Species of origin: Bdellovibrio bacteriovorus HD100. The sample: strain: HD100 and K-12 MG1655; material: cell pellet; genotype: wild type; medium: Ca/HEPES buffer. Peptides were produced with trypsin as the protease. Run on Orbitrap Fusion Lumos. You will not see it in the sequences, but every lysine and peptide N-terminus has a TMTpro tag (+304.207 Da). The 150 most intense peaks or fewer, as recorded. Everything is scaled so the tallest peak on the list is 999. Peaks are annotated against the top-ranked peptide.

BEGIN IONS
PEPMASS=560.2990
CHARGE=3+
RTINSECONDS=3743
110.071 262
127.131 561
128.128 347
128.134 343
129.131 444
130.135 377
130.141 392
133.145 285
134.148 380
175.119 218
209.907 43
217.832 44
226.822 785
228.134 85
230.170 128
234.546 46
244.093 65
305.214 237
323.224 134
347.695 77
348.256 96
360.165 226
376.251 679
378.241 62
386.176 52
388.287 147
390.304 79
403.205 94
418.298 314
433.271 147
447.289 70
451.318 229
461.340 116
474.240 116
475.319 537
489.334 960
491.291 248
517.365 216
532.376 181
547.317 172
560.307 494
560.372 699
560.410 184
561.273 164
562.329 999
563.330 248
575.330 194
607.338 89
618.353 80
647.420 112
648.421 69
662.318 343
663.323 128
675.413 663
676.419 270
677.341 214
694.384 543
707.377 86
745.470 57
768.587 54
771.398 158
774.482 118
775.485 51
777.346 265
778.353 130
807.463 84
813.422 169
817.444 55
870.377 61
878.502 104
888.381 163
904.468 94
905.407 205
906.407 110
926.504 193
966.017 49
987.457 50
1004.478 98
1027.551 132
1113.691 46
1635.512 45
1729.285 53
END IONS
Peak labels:
- y1, 175.119
- y3, 403.205
- y4, 474.240
- y6, 662.318
- y7, 777.346
- y8, 905.407
- y9, 1004.478
- b1, 491.291
- b2, 562.329
- b3, 675.413
- b4, 774.482
- y3-NH3, 386.176
- y8-NH3, 888.381
- a3, 647.420
- whole tag, 305.214
- tag reporter, 127.131
- tag reporter, 128.128
- tag reporter, 128.134
- tag reporter, 129.131
- tag reporter, 130.135
- tag reporter, 130.141
- tag reporter, 133.145
- tag reporter, 134.148
- b2 isotope, 563.330
- a3 isotope, 648.421
- y6 isotope, 663.323
- b3 isotope, 676.419
- b4 isotope, 775.485
- y7 isotope, 778.353
- y8 isotope, 906.407
Ranked matches: {"WAIVQDTSANNR": "99%"}
Modified residues: only the fixed ones | Precursor mass error: -0.4 ppm | Intensity explained: 45% | Bonds covered: 9 of 11 | Source protein: Peptidase S74 domain-containing protein (Bd2088, Q6MLC4) | Organism: Bdellovibrio bacteriovorus | Observed mass: 1677.875 Da | Stretches of unproven order: T7-S8